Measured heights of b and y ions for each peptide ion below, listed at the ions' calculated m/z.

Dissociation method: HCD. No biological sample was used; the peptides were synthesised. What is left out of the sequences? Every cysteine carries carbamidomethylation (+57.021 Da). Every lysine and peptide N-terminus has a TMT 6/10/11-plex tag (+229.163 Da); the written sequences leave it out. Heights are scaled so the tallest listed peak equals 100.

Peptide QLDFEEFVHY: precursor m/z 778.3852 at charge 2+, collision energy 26
319.140 59 y2
358.229 3 b1
418.208 6 y3
471.313 2 b2
565.277 4 y4
586.340 12 b3
687.848 61 b9^2+
694.320 3 y5
733.408 4 b4
862.451 10 b5
970.430 7 y7
991.493 33 b6
1138.562 47 b7
1198.542 2 y9
1237.630 100 b8

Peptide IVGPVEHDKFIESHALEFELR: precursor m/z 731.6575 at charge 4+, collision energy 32
175.119 50 y1
288.203 75 y2
343.254 25 b1
499.344 25 b3
527.645 50 b10^3+
564.314 25 y4
565.340 25 b11^3+
608.354 75 b12^3+
637.364 50 b13^3+
683.051 50 b14^3+
693.357 50 y5
706.730 75 b15^3+
744.424 25 b16^3+
787.439 50 b17^3+
806.441 100 y6
824.508 25 b6
877.478 100 y7
879.476 50 b19^3+
912.027 50 b12^2+
924.514 50 y13^2+
955.543 50 b13^2+

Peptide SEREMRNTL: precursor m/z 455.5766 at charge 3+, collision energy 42
132.102 56 y1
233.150 33 y2
301.677 64 b3^2+
317.202 95 b1
366.198 71 b4^2+
431.718 72 b5^2+
446.245 100 b2
460.243 21 y7^2+
503.294 20 y4
509.769 29 b6^2+
524.764 13 y8^2+
566.790 9 b7^2+
634.334 53 y5
763.377 40 y6
862.429 15 b5

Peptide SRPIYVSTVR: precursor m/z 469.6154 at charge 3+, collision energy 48
175.119 100 y1
237.155 10 b2^2+
274.187 10 y2
285.682 4 b3^2+
317.202 17 b1
342.224 13 b4^2+
423.755 25 b5^2+
462.267 31 y4
473.290 16 b6^2+
516.806 7 b7^2+
545.822 1 y9^2+
561.336 19 y5
567.329 2 b8^2+
570.356 2 b3
683.440 2 b4
724.399 18 y6
837.483 4 y7
846.503 4 b5
934.536 10 y8

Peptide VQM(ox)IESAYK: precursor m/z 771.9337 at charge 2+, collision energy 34
329.239 100 b1
376.276 75 y1
457.297 62 b2
539.339 44 y2
604.333 12 b3
610.376 31 y3
697.408 94 y4
717.417 12 b4
826.451 38 y5
846.459 12 b5
939.535 25 y6
1004.528 6 b7

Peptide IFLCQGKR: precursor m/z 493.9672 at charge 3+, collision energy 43
175.119 67 y1
295.203 7 y3^2+
343.254 74 b1
439.247 7 y5^2+
490.323 100 b2
495.789 10 y6^2+
569.324 37 y7^2+
589.398 7 y3
603.407 36 b3
653.391 15 b7^2+
763.437 8 b4
877.488 9 y5
948.517 6 b6
990.572 7 y6

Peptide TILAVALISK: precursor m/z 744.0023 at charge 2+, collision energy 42
331.218 94 b1
376.276 43 y1
444.302 87 b2
463.308 75 y2
557.386 79 b3
576.392 39 y3
628.423 100 b4
689.476 26 y4
727.492 56 b5
760.513 42 y5
798.529 63 b6
859.581 21 y6
911.613 25 b7
930.619 24 y7
1024.697 7 b8
1043.703 13 y8
1156.787 5 y9

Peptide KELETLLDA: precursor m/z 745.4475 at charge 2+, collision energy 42
205.082 8 y2
479.802 100 b4^2+
530.326 57 b5^2+
586.868 9 b6^2+
587.428 6 b1
643.410 1 b7^2+
700.924 3 b8^2+
716.471 10 b2
829.555 5 b3
958.597 11 b4
1059.645 5 b5

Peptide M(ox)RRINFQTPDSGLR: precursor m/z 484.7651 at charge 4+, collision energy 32
175.119 22 y1
216.632 2 y4^2+
288.203 4 y2
322.672 66 y6^2+
345.224 12 y3
355.206 2 b6^3+
373.196 8 y7^2+
397.892 62 b7^3+
431.575 54 b8^3+
432.257 100 y4
458.771 4 b5^2+
502.268 28 b10^3+
531.279 6 b11^3+
532.305 8 b6^2+
547.283 50 y5
587.980 4 b13^3+
596.335 20 b7^2+
644.336 96 y6
646.858 18 b8^2+
745.384 10 y7
752.898 2 b10^2+
824.925 4 b12^2+

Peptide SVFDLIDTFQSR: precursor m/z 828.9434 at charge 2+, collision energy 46
175.119 36 y1
262.151 12 y2
317.202 62 b1
377.180 4 y6^2+
390.210 6 y3
416.271 27 b2
537.278 8 y4
563.339 12 b3
621.312 4 y10^2+
638.326 51 y5
678.366 100 b4
753.353 4 y6
791.450 28 b5
866.437 2 y7
904.534 4 b6
979.521 10 y8
1019.561 10 b7
1094.548 2 y9
1241.616 2 y10

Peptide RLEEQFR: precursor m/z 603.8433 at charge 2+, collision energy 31
175.119 100 y1
322.187 7 y2
386.271 51 b1
443.253 11 b5^2+
450.246 66 y3
499.355 6 b2
516.787 30 b6^2+
579.289 67 y4
628.398 58 b3
708.331 15 y5
757.441 67 b4
821.415 72 y6
885.499 21 b5
1032.568 76 b6

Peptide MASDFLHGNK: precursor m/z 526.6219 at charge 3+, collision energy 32
342.703 68 y4^2+
361.211 3 b1
376.276 11 y1
399.245 5 y5^2+
432.248 4 b2
472.779 8 y6^2+
490.319 18 y2
516.263 9 b7^2+
530.293 2 y7^2+
544.773 7 b8^2+
547.340 100 y3
601.795 2 b9^2+
609.327 4 y9^2+
634.307 61 b4
684.399 31 y4
781.375 73 b5
797.483 2 y5
894.459 88 b6

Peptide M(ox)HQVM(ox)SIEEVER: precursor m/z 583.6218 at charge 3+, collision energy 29
175.119 14 y1
257.636 1 b2^2+
304.162 4 y2
321.665 100 b3^2+
371.199 61 b4^2+
377.206 4 b1
403.230 8 y3
444.717 58 b5^2+
488.233 22 b6^2+
504.737 10 y8^2+
514.265 37 b2
532.273 18 y4
544.775 4 b7^2+
554.271 8 y9^2+
609.296 24 b8^2+
618.300 4 y10^2+
642.323 18 b3
661.315 58 y5
673.818 8 b9^2+
686.830 2 y11^2+
723.352 2 b10^2+
741.392 9 b4
774.399 23 y6
787.873 2 b11^2+
861.431 67 y7
1008.467 46 y8
1107.535 12 y9